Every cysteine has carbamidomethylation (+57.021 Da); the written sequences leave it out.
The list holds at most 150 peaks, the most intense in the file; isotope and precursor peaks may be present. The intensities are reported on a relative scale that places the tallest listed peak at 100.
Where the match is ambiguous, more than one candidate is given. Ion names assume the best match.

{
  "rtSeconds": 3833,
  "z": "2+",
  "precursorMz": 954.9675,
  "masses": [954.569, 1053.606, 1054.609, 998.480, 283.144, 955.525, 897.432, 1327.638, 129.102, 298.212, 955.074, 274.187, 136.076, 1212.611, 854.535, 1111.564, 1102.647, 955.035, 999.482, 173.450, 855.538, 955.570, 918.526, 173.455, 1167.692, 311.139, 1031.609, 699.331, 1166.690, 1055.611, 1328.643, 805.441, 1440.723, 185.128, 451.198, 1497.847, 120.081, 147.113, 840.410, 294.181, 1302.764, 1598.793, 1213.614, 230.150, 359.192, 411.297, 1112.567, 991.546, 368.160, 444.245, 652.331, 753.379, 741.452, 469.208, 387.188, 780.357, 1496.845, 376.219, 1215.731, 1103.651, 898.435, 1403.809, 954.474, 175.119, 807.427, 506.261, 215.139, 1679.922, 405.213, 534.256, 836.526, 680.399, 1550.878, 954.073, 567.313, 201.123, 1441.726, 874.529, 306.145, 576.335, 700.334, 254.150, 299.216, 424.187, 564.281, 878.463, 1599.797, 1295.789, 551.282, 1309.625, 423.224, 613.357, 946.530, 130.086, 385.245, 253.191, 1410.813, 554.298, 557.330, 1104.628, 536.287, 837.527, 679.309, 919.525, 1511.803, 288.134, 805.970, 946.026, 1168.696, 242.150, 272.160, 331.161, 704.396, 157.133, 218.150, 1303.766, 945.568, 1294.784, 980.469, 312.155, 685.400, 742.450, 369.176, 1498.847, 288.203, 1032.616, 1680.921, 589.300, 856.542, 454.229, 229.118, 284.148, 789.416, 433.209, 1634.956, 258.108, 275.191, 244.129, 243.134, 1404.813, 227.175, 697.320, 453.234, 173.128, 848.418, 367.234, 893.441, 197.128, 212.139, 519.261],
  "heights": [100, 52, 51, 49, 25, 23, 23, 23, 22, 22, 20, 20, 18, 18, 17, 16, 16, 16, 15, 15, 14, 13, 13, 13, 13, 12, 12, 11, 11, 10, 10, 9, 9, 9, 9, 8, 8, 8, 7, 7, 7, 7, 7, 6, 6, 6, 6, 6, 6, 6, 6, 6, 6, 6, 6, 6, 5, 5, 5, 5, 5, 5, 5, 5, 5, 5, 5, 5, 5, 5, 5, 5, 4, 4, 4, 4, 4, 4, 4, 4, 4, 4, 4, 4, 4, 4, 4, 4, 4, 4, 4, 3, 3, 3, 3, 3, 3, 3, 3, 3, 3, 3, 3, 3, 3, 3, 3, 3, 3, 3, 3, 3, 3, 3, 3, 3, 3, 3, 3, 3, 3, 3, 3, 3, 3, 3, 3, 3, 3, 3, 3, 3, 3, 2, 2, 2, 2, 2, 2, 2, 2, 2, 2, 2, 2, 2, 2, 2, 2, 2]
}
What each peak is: 120.081 = immonium F; 129.102 = y1-H2O; 130.086 = y1-NH3; 136.076 = immonium Y; 147.113 = y1; 254.150 = internal GTL-H2O; 272.160 = internal GTL; 283.144 = a2; 284.148 = a2 13C; 288.134 = internal FGT-H2O; 294.181 = y2; 306.145 = internal FGT; 311.139 = b2; 331.161 = internal TTQ; 359.192 = internal ITGS; 368.160 = b3; 387.188 = internal GTLD; 405.213 = y3-H2O; 423.224 = y3; 451.198 = b4-H2O; 469.208 = b4; 534.256 = y4-NH3; 551.282 = y4; 564.281 = b5-H2O; 652.331 = y5; 679.309 = b6-H2O; 697.320 = b6; 753.379 = y6; 780.357 = b7-H2O; 840.410 = y7; 893.441 = b8-H2O; 897.432 = y8; 898.435 = y8 13C; 980.469 = y9-H2O; 998.480 = y9; 999.482 = y9 13C; 1111.564 = y10; 1112.567 = y10 13C; 1212.611 = y11; 1213.614 = y11 13C; 1309.625 = y12-H2O; 1327.638 = y12; 1328.643 = y12 13C; 1440.723 = y13; 1441.726 = y13 13C; 1598.793 = y15; 1599.797 = y15 13C
Sequence: YFGTLDTITGSTTQEFK
Certainty: secure, 99%
Not ruled out: n/a
Chemical formula: C86H129N19O30
Share of listed intensity explained: 35%
Protein match: Small conductance mechanosensitive ion channel (MscS) family protein (SMUL_1222, A0AA86AKJ7)
Residues: 292-308
Neutral mass: 1907.920 Da
Looks chimeric with: ALIISDKIPANVAVIDVR, 2+, precursor 954.07. Ions: 175.119 = y1; 185.128 = b2; 274.187 = y2; 298.212 = b3; 411.297 = b4; 613.357 = b6; 741.452 = b7; 854.535 = b8; 1053.606 = y10; 1166.690 = y11; 1294.784 = y12; 1496.845 = y14

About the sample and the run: The study covers Sulfurospirillum multivorans and Sulfurospirillum cavolei NBRC 109482. Recorded for this sample: material: cells; extract: crude extract, short SDS gel cleanup. Protease: trypsin. The spectra come from Orbitrap Fusion, and fragmentation was by HCD.